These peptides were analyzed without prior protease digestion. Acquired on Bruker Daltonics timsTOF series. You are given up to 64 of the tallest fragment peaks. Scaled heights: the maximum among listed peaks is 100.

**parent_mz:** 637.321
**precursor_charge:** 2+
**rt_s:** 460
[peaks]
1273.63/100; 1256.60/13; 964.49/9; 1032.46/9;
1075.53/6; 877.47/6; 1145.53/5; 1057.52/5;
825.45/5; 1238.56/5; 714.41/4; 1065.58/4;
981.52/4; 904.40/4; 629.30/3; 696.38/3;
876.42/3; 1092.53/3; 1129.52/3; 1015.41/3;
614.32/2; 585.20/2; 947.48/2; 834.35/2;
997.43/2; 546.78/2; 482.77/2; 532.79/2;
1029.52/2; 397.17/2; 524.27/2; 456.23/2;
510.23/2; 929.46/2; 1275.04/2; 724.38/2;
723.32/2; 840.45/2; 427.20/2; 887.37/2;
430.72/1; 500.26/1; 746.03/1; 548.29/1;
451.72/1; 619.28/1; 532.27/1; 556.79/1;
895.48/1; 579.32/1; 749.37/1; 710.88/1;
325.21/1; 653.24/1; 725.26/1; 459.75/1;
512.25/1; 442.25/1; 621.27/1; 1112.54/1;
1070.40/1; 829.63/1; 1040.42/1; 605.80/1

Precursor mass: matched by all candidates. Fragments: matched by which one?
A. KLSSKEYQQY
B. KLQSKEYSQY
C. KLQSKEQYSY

The answer is B.

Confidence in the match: firm
Interpreted peaks:
397.17,y3
430.72,b7-NH3^2
546.78,b9^2
714.41,b6
877.47,b7
887.37,y7-NH3
904.40,y7
947.48,b8-NH3
964.49,b8
1015.41,y8-NH3
1032.46,y8
1075.53,b9-NH3
1092.53,b9
1145.53,y9
1273.63,p